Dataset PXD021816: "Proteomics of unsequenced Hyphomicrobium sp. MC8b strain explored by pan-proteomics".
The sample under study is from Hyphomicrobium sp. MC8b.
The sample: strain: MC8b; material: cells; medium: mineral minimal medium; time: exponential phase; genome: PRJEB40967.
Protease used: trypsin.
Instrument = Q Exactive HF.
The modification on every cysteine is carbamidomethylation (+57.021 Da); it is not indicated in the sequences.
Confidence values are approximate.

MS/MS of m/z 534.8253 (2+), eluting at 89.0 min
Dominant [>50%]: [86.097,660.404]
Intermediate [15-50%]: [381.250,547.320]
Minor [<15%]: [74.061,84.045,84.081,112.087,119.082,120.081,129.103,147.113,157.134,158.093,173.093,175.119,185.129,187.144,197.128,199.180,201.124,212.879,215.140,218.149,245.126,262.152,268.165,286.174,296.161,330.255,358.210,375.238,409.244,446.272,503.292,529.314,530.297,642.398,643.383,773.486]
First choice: [Gln->pyro-Glu]-QLAILTAISR
Match confidence: very strong, 99%
Mods: cyclisation to pyroglutamate on the N-terminus | Formula: C48H85N13O14 | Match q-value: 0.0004 | Protein: DNA-binding transcriptional regulator, MarR family (SAMN04488557_4168, A0A1I7NWV9) | Order not fixed by the main ion series: Q1-A3
Marked peaks:
74.061 → immonium T
84.045 → a1
86.097 → immonium L/I
112.087 → immonium R-NH3
157.134 → int LA-CO
158.093 → y1-NH3
173.093 → int TA
175.119 → y1
185.129 → int LA
187.144 → int LT-CO
197.128 → a2
201.124 → int IS
215.140 → int LT
245.126 → y2-NH3
262.152 → y2
268.165 → a3
286.174 → int LTA
296.161 → b3
358.210 → y3-NH3
375.238 → y3
381.250 → a4
409.244 → b4
446.272 → y4
529.314 → y5-H2O
530.297 → y5-NH3
547.320 → y5
642.398 → y6-H2O
643.383 → y6-NH3
660.404 → y6
773.486 → y7